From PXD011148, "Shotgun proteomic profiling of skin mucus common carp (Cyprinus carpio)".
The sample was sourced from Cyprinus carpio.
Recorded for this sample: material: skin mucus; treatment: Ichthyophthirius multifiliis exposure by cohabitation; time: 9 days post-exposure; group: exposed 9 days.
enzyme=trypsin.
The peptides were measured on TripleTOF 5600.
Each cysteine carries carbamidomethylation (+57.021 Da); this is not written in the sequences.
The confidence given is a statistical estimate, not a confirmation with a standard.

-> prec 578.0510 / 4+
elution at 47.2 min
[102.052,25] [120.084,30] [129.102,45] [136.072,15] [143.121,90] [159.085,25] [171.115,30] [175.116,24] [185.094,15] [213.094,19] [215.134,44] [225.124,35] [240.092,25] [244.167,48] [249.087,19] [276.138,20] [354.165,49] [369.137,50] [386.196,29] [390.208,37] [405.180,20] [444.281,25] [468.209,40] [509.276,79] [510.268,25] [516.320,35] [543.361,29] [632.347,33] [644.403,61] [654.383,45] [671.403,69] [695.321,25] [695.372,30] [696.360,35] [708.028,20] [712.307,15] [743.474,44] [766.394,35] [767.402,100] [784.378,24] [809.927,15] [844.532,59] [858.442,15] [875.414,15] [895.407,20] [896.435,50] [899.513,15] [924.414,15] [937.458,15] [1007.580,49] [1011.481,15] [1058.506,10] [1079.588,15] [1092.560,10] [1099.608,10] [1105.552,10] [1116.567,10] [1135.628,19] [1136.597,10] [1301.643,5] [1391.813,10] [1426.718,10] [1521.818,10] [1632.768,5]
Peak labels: 102.052 = E immonium; 136.072 = Y immonium; 171.115 = b2; 175.116 = y1; 386.196 = b7-H2O++; 516.320 = y4; 632.347 = y10++; 644.403 = y5; 743.474 = y6; 844.532 = y7; 1007.580 = y8; 1011.481 = b18++; 1135.628 = y9
Sequences that fit:
#1 GIETEMKEGAQQYTVKEVLR (very high, 99%)
Matched intensity: 23%
Precursor neutral mass: 2308.175 Da